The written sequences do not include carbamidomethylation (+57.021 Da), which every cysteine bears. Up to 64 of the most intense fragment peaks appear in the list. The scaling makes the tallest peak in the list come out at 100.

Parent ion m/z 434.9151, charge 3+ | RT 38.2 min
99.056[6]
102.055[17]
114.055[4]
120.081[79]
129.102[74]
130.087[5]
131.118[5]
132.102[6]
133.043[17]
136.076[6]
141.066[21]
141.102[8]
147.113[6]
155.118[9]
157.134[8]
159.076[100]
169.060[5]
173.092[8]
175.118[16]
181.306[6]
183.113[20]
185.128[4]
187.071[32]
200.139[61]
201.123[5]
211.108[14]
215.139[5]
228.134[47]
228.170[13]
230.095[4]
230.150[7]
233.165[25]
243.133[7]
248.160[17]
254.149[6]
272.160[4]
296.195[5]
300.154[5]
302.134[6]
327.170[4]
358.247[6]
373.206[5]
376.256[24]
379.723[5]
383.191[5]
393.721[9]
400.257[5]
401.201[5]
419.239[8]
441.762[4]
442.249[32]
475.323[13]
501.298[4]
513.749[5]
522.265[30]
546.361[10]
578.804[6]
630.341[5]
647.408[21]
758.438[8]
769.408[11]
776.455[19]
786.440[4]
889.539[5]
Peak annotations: 147.113 y1 +K | 248.160 y2 +T | 376.256 y3 +K | 475.323 y4 +V | 546.361 y5 +A | 647.408 y6 +T | 776.455 y7 +E | 889.539 y8 +I | 187.071 b2 +DA | 300.154 b3 +L | 129.102 y1-H2O | 130.087 y1-NH3 | 230.150 y2-H2O | 358.247 y3-H2O | 758.438 y7-H2O | 379.723 y7-H2O²⁺ | 169.060 b2-H2O | 159.076 a2 | 272.160 a3 | 302.134 internal ETA | 400.257 internal TAVK | 401.201 internal ETAV | 102.055 immonium E
Best candidate: DALNIETAVKTK
Chance of being right: 0.99
Mods: none | Chemical formula: C56H99N15O20 | Mass error: +3.4 ppm | Matched intensity: 42% | Bonds covered: 10 of 11 | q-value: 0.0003 | Organism: Mus musculus | Precursor neutral mass: 1301.723 Da | Order not fixed by the main ion series: D1-A2

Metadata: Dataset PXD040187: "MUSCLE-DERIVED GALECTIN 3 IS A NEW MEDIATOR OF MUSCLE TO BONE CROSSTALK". The sample was sourced from Mus musculus. Proteins were proteolysed with trypsin. Acquired on Q Exactive.